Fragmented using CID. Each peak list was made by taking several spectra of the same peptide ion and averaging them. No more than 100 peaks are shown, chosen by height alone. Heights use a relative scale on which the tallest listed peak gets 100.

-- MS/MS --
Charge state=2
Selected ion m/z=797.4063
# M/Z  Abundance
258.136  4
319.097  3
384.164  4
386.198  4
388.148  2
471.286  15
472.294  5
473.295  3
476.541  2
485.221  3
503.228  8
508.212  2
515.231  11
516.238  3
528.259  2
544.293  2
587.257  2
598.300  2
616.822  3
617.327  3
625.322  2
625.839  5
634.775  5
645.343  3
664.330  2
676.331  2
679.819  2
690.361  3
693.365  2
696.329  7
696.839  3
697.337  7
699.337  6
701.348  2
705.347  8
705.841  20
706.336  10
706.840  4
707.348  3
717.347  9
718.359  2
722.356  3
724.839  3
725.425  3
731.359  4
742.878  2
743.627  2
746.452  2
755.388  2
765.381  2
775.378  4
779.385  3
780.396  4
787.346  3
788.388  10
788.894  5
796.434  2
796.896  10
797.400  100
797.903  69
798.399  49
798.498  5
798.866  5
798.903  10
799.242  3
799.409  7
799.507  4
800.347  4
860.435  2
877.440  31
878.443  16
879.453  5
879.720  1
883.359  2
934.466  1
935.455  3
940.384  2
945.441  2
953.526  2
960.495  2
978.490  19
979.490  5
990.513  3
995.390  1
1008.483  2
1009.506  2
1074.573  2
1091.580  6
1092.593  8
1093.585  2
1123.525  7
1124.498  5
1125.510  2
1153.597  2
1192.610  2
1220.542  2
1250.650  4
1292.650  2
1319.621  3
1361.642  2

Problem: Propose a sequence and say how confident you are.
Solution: AIC(cam)GTLTPGHDPVQK
Probability correct: 99%

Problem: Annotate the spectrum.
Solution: 258.14 = y2-NH3; 384.16 = b4-H2O; 471.29 = y4; 472.29 = y4 isotope; 473.30 = y4 2nd isotope; 485.22 = b5-H2O; 503.23 = b5; 598.30 = b6-H2O; 616.82 = y12-NH3 2+; 617.33 = y12-NH3 2+ isotope; 625.32 = y12 2+; 696.33 = y13-H2O 2+; 696.84 = y13-NH3 2+; 699.34 = b7-H2O; 705.35 = y13 2+; 717.35 = b7; 718.36 = b7 isotope; 780.40 = y7; 788.39 = prec-H2O 2+; 788.89 = prec-H2O 2+ isotope; 797.40 = prec 2+; 797.90 = prec 2+ isotope; 798.40 = prec 2+ 2nd isotope; 798.90 = prec 2+ 3rd isotope; 860.44 = y8-NH3; 877.44 = y8; 878.44 = y8 isotope; 879.45 = y8 2nd isotope; 960.50 = y9-H2O; 978.49 = y9; 979.49 = y9 isotope; 1008.48 = b10; 1074.57 = y10-NH3; 1091.58 = y10; 1092.59 = y10 isotope; 1093.59 = y10 2nd isotope; 1123.53 = b11; 1192.61 = y11; 1220.54 = b12; 1319.62 = b13

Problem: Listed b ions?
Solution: b5, b7, b10, b11, b12 and b13.

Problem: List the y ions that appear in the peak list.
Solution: y4, y7, y8, y9, y10, y11, y12 and y13.

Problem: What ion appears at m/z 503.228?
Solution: The peak at m/z 503.228 is assigned to b5, which represents the first 5 residues (AICGT), charge 1+.